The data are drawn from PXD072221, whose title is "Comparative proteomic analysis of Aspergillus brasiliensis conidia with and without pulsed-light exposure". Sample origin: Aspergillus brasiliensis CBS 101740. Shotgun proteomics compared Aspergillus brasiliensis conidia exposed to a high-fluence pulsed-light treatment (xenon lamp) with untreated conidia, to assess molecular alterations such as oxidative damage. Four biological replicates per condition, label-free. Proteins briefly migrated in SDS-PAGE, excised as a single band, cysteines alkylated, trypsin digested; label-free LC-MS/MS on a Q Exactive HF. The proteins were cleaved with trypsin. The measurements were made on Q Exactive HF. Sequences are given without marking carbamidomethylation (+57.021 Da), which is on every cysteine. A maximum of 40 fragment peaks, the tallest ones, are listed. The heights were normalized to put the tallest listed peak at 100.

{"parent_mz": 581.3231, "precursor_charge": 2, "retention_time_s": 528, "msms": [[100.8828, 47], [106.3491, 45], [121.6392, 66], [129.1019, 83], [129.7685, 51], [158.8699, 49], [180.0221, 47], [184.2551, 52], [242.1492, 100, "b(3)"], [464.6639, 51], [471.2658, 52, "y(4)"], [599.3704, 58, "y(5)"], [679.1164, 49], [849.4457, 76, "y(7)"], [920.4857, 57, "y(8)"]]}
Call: AAVASYKAPQR
Probability correct: 90%
Not ruled out: none
Formula: C51H84N16O15
Monoisotopic mass: 1160.6302 Da
Mass error: +1.2 ppm
Matched intensity: 39%
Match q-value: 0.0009
Taxon: Aspergillus brasiliensis
Order not fixed by the main ion series: A1-V3, S5-Y6, A8-R11